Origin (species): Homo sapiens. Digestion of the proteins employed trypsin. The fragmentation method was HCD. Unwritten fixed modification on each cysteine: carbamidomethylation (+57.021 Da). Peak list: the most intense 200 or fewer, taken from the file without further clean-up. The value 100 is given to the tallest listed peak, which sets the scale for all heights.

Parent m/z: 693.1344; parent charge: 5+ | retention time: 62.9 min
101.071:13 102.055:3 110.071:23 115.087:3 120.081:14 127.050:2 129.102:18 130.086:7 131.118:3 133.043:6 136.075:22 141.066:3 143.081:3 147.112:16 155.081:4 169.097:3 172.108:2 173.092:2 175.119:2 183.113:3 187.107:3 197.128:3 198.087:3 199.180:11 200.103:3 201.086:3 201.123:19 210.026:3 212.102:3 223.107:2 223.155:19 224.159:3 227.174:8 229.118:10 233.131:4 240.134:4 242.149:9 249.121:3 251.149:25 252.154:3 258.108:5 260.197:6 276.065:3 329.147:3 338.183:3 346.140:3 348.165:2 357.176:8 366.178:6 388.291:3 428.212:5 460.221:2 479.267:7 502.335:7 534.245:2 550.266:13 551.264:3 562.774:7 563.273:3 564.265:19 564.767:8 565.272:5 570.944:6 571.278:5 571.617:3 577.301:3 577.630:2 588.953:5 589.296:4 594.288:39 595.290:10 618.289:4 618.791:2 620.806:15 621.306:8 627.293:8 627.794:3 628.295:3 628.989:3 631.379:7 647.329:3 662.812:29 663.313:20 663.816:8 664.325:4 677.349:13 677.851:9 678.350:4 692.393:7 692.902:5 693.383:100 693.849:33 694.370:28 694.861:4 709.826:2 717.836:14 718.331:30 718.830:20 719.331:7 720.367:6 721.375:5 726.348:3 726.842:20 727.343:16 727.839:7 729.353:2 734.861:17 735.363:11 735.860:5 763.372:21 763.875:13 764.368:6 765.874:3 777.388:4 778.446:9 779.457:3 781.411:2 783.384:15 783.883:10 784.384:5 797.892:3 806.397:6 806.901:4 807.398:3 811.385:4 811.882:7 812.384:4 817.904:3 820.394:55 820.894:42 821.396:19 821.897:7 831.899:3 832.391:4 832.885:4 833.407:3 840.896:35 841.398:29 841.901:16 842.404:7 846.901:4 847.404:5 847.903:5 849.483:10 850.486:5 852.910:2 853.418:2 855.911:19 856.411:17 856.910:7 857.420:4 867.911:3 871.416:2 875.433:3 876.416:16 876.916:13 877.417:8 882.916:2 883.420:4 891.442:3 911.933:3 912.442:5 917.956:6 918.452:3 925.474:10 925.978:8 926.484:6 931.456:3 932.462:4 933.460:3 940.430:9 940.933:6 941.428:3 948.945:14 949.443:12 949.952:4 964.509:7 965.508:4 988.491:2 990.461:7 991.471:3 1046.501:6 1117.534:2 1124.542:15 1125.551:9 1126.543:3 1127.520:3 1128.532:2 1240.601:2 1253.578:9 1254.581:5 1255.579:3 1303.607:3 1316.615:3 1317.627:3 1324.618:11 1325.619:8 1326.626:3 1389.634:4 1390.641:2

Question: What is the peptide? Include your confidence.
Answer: HIDIDPNNAHILDGNAADLQAECDAFENKIK
Estimated confidence: very high

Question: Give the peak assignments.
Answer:
imm(Q) 101.071
imm(E) 102.055
imm(H) 110.071
int AA-CO 115.087
imm(F) 120.081
y1-H2O 129.102
y1-NH3 130.086
imm(C(cam)) 133.043
int AA 143.081
y1 147.112
int QA-CO 172.108
int AE-CO 173.092
int IL-CO 199.180
int QA 200.103
int AE 201.086
int ID-CO 201.123
int PN 212.102
a2 223.155
a2 isotope 224.159
int IL 227.174
int ID 229.118
b4++ 240.134
int LQ 242.149
b2 251.149
b2 isotope 252.154
int AAD 258.108
y2 260.197
int CD 276.065
int QAE 329.147
a3 338.183
b3-H2O 348.165
int DLQ 357.176
b3 366.178
y3 388.291
int ADLQ 428.212
b8++ 460.221
y4 502.335
int PNNAH 534.245
y9++ 562.774
y9++ isotope 563.273
b10++ 564.265
b10++ isotope 564.767
b10++ 2nd isotope 565.272
b16+++ 570.944
b16+++ isotope 571.278
b16+++ 2nd isotope 571.617
b5 594.288
b5 isotope 595.290
y10-H2O++ 618.289
y10-H2O++ isotope 618.791
b11++ 620.806
b11++ isotope 621.306
y10++ 627.293
y10++ isotope 627.794
y10++ 2nd isotope 628.295
y5 631.379
int PNNAHI 647.329
y11++ 662.812
y11++ isotope 663.313
y11++ 2nd isotope 663.816
b12++ 677.349
b12++ isotope 677.851
b12++ 2nd isotope 678.350
y12-H2O++ 717.836
y12-NH3++ 718.331
y12-NH3++ isotope 718.830
y12-NH3++ 2nd isotope 719.331
b13-NH3++ 726.348
y12++ 726.842
y12++ isotope 727.343
y12++ 2nd isotope 727.839
b13++ 734.861
b13++ isotope 735.363
b13++ 2nd isotope 735.860
b14++ 763.372
b14++ isotope 763.875
y6 778.446
y6 isotope 779.457
y13++ 783.384
y13++ isotope 783.883
y13++ 2nd isotope 784.384
b15-H2O++ 811.385
b15-NH3++ 811.882
b15-NH3++ isotope 812.384
b15++ 820.394
b15++ isotope 820.894
b15++ 2nd isotope 821.396
b15++ 3rd isotope 821.897
y14-H2O++ 831.899
y14-NH3++ 832.391
y14++ 840.896
y14++ isotope 841.398
y14++ 2nd isotope 841.901
y14++ 3rd isotope 842.404
b16-H2O++ 846.901
b16-NH3++ 847.404
b16-NH3++ isotope 847.903
y7 849.483
y7 isotope 850.486
b16++ 855.911
b16++ isotope 856.411
b16++ 2nd isotope 856.910
b16++ 3rd isotope 857.420
y15-NH3++ 867.911
y15++ 876.416
y15++ isotope 876.916
y15++ 2nd isotope 877.417
b17-NH3++ 882.916
b17-NH3++ isotope 883.420
y16++ 911.933
y16++ isotope 912.442
b18-NH3++ 940.430
b18-NH3++ isotope 940.933
b18-NH3++ 2nd isotope 941.428
b18++ 948.945
b18++ isotope 949.443
b18++ 2nd isotope 949.952
y8 964.509
y8 isotope 965.508
b9 990.461
b9 isotope 991.471
y9 1124.542
y9 isotope 1125.551
b10 1127.520
b10 isotope 1128.532
b11 1240.601
y10 1253.578
y10 isotope 1254.581
y10 2nd isotope 1255.579
y11 1324.618
y11 isotope 1325.619
y11 2nd isotope 1326.626

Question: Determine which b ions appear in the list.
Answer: b2, b3, b4, b5, b8, b9, b10, b11, b12, b13, b14, b15, b16 and b18.

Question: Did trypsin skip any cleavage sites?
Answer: Yes: after K29 (1 in all).

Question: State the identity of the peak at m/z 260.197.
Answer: You are looking at y2 at m/z 260.197, which corresponds to the last 2 residues (IK), charge 1+.

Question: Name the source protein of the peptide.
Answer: Glucosamine-6-phosphate deaminase 2 (GNPDA2, Q8TDQ7), residues 96 to 126.